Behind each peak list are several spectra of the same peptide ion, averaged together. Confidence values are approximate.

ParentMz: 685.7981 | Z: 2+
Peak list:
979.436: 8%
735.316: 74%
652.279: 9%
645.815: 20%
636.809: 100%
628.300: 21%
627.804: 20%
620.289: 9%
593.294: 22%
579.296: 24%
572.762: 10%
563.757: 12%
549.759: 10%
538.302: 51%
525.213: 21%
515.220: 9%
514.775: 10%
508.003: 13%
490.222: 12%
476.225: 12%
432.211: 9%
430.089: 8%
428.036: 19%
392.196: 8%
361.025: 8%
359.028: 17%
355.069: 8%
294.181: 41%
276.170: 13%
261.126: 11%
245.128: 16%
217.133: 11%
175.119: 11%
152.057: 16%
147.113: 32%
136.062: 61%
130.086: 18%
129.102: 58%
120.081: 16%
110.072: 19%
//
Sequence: DEGGRHT(+79.97)PFFK 0.99
PTMs: phosphorylation on T7 | Elemental formula: C58H84N17O20P | Calculated monoisotopic mass: 1369.5816 Da | Bonds covered: 6 of 10 | Residues whose order the peaks leave open: D1-E2, G3-R5, P8-F9
Fragment ions: 110.072 is imm. H, 120.081 is imm. F, 129.102 is y1-H2O, 130.086 is y1-NH3, 147.113 is y1, 217.133 is int. PF-CO, 245.128 is int. PF, 276.170 is y2-H2O, 294.181 is y2, 392.196 is int. PFF, 490.222 is b9-H3PO4²⁺, 514.775 is y9-H3PO4²⁺, 515.220 is b5, 538.302 is y4, 563.757 is y9²⁺, 579.296 is y10-H3PO4²⁺, 636.809 is prec-H3PO4²⁺, 652.279 is b6, 735.316 is b7-H3PO4, 979.436 is b9-H3PO4

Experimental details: The origin of the sample is Escherichia coli. Fragmented using HCD.